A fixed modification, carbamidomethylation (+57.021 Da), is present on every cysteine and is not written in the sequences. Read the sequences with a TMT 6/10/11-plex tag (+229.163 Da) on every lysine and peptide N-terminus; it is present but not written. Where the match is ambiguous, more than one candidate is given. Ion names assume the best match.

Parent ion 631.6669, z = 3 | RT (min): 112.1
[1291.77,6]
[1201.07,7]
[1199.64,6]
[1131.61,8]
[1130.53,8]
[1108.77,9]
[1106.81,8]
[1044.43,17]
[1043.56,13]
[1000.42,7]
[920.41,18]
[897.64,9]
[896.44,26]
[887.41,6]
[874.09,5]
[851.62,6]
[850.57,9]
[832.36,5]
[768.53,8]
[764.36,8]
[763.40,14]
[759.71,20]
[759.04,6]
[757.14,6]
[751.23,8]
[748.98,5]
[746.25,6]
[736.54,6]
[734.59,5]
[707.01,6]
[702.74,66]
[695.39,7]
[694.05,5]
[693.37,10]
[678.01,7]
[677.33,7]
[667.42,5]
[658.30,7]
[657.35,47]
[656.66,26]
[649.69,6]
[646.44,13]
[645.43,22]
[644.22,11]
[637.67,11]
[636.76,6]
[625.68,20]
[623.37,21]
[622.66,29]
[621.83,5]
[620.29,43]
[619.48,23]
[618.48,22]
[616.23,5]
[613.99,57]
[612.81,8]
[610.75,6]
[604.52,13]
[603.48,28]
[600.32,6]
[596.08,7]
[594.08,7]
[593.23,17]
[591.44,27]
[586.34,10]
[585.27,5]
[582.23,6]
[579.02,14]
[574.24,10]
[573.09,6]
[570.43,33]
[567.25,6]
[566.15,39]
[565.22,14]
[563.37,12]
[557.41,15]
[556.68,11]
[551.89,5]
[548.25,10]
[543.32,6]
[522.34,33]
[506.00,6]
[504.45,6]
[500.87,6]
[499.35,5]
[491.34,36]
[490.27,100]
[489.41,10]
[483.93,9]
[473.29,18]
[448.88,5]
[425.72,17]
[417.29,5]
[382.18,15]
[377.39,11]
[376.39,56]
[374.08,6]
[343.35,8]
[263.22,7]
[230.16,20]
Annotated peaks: 376.39 is y(1) | 490.27 is y(2) | 603.48 is y(3) | 763.40 is y(4) | 850.57 is y(5) | 425.72 is y(5)(2+) | 499.35 is y(6)(2+) | 593.23 is b(3) | 896.44 is b(6) | 448.88 is b(6)(2+) | 1043.56 is b(7) | 522.34 is b(7)(2+) | 1130.53 is b(8) | 566.15 is b(8)(2+) | 702.74 is b(10)(2+) | 759.71 is b(11)(2+) | 473.29 is y(2)-NH3 | 586.34 is y(3)-NH3 | 693.37 is b(10)-H2O(2+) | 556.68 is y(7)(2+) or b(8)-H2O(2+) | 625.68 is parent-H2O(3+) | 377.39 is y(1)+i | 491.34 is y(2)+i | 594.08 is b(3)+i | 604.52 is y(3)+i | 764.36 is y(4)+i | 851.62 is y(5)+i
Call: YSLSTDFSCLNK - near certain, 99%
Modifications: only the fixed ones
Elemental formula: C78[13C]8H135N17[15N]2O26S
Calculated monoisotopic mass: 1891.9755 Da
Share of listed intensity explained: 42%
Bond coverage: 7 of 11
Source protein: Transducin family protein (PAPYR_9704, A0ABQ8U7Q8)
Protein positions: 23-34
Taxon: Paratrimastix pyriformis
Order taken from the database: Y1-L3, S4-D6

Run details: The biological source of the sample is Paratrimastix pyriformis. Sample details: material: cells; tmt channels: differential centrifugation subcellular fractions (LOPIT). Proteins were cut into peptides with trypsin. Run on Orbitrap Fusion, fragmented with CID. MS2 resolution: low (0.5 m/z tolerance).